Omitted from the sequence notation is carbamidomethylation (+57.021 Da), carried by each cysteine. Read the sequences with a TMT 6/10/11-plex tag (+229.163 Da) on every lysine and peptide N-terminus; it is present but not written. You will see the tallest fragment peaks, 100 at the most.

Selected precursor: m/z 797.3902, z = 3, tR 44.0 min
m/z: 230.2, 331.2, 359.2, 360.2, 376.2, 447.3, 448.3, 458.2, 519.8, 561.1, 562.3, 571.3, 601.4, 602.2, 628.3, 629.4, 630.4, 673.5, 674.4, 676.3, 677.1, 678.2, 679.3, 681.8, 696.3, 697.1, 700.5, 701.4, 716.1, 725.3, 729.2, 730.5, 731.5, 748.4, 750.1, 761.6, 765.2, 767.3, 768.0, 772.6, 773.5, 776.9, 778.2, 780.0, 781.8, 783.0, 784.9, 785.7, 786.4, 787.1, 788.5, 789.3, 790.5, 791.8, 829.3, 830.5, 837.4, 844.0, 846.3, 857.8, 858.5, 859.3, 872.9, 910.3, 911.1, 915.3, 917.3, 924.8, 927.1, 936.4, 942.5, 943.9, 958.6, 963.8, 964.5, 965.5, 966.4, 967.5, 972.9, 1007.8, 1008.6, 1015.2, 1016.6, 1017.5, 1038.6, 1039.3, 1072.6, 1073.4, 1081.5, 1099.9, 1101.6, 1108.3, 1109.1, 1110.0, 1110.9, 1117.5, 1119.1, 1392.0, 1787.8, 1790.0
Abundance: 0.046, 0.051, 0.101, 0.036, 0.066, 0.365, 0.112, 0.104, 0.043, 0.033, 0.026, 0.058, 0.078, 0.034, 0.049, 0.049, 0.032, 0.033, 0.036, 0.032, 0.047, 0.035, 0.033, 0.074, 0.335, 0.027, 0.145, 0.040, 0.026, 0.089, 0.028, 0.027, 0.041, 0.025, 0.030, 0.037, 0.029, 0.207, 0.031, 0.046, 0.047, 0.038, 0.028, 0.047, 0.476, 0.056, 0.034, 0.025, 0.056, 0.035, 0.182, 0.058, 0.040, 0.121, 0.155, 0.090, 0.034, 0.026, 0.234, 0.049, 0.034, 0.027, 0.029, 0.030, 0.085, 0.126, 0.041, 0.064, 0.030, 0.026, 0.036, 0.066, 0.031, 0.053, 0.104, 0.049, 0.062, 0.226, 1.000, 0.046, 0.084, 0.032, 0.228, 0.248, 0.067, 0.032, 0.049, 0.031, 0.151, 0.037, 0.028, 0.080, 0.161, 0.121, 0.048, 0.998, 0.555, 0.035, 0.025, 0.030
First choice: EVLEEISCYPENNDAK + a sodium ion in place of a proton (+21.982 Da) (site open)
Match probability: 90%
Protein: Peripheral plasma membrane protein CASK (CASK, O14936) | Neutral mass: 2389.149 Da
Annotation: 331.2 -> a1 | 359.2 -> b1 | 360.2 -> b1 isotope | 376.2 -> y1 | 447.3 -> y2 | 448.3 -> y2 isotope | 458.2 -> b2 | 519.8 -> y7^2+ | 571.3 -> b3 | 601.4 -> y8^2+ | 700.5 -> b4 | 701.4 -> b4 isotope | 781.8 -> y11^2+ | 829.3 -> b5 | 846.3 -> y12^2+ | 910.3 -> y13^2+ | 915.3 -> b13^2+ | 942.5 -> b6 | 1016.6 -> y15^2+ | 1038.6 -> y7

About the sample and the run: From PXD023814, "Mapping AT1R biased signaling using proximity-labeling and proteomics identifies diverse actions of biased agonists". Sample from Homo sapiens. Experimental condition: material: cells (streptavidin-enriched proximity-labeled proteins); genotype: doxycycline-inducible AT1R-APEX overexpression; extract: biotin-streptavidin enrichment; method: TMT multiplexed labeling, Orbitrap. Enzyme: trypsin. Precursors were fragmented using CID. MS2 resolution: low (0.5 m/z tolerance).